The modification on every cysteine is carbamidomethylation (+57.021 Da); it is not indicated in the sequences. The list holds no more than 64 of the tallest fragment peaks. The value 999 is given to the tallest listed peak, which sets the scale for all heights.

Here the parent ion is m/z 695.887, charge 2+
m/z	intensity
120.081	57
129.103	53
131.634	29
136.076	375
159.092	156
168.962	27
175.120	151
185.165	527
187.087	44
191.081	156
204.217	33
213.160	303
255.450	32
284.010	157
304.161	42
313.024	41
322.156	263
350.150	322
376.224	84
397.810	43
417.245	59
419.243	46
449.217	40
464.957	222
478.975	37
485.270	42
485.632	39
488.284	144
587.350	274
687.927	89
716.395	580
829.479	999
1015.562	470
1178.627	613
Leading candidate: LVYWLEVALER
Estimated probability: 0.99
Modifications: none
Molecular formula: C67H103N15O17
Cleavages seen: 9 of 10
Source protein: Kinesin-like protein KIF7 (KIF7, Q2M1P5)
Ion assignments: 175.120 (y1); 304.161 (y2); 417.245 (y3); 488.284 (y4); 587.350 (y5); 716.395 (y6); 829.479 (y7); 1015.562 (y8); 1178.627 (y9); 213.160 (b2); 376.224 (b3); 185.165 (a2); 322.156 (int. YW-CO); 350.150 (int. YW); 449.217 (int. VYW); 136.076 (imm Y); 159.092 (imm W)

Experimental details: The sample was sourced from Homo sapiens. Proteins were proteolysed with trypsin. Fragmentation method: HCD.